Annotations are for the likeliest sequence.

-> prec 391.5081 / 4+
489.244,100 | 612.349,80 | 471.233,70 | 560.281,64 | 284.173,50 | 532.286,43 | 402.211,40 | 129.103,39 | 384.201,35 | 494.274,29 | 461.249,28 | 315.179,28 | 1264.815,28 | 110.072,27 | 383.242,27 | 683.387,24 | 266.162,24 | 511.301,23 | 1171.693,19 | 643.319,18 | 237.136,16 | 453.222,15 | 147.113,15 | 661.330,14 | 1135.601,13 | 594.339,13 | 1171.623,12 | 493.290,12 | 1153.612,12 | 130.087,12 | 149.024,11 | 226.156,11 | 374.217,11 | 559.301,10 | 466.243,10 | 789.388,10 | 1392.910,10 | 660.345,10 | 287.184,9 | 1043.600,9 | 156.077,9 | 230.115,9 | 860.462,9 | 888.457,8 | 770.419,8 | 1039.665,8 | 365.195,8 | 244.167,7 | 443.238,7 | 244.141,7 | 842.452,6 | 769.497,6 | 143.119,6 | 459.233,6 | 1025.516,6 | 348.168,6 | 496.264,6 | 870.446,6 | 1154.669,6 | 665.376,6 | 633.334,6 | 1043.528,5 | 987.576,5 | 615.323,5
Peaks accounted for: 129.10 is y1-H2O | 130.09 is y1-NH3 | 143.12 is a2 | 147.11 is y1 | 226.16 is y2-H2O | 244.17 is y2 | 769.50 is y7 | 1039.67 is y10 | 1264.82 is y12 | 1392.91 is y13
Peptide: AVKPKAAKPKTAKPK (probable)
Calculated mass: 1562.0032 Da
Precursor mass error: +0.1 ppm
Backbone bonds with an ion: 6 of 14
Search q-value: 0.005
Protein: Histone H1.4 (H1-4, P10412)
Protein's organism: Homo sapiens
Precursor neutral mass: 1562.003 Da
Order not fixed by the main ion series: A1-V2, P4-K5, A6-K8, P9-K13

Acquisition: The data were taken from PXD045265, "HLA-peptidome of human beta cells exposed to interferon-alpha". The sample derives from Homo sapiens. Experimental condition: strain: ECN90 beta-cell line; material: pancreatic beta cells; treatment: interferon-alpha; fraction: odd HPLC fractions pool. Proteolytic digestion was not part of the sample preparation. Source instrument: Q Exactive HF.